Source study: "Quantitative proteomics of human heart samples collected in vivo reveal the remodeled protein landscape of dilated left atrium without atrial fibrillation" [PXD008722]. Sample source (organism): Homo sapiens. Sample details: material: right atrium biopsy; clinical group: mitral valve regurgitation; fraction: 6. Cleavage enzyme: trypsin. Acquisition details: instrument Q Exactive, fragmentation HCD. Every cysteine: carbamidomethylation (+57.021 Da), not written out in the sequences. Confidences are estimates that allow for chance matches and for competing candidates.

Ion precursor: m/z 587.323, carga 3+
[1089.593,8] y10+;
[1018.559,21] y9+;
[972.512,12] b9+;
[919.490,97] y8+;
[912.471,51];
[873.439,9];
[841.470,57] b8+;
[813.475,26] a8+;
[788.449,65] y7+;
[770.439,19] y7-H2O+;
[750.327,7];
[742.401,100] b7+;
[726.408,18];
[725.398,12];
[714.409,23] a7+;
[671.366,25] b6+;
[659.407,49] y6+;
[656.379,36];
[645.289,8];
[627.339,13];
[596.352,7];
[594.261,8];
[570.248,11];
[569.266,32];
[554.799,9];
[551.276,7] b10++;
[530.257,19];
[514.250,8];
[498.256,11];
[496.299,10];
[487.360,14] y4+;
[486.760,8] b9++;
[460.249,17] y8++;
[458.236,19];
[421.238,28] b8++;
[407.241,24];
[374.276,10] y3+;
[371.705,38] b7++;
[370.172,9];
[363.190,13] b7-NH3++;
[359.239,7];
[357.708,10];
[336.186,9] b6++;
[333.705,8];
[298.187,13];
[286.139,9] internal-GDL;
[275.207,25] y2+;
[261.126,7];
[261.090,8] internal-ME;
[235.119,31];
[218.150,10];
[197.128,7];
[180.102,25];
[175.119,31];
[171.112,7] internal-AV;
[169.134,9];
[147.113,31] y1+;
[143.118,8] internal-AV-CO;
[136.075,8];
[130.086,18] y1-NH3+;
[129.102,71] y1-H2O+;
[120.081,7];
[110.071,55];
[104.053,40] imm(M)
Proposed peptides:
1) KRPASMAVMEGDLVKK - 99%
Mods: none
Elemental formula: C75H134N22O22S2
Share of listed intensity explained: 61%
Backbone bonds with an ion: 9 of 15
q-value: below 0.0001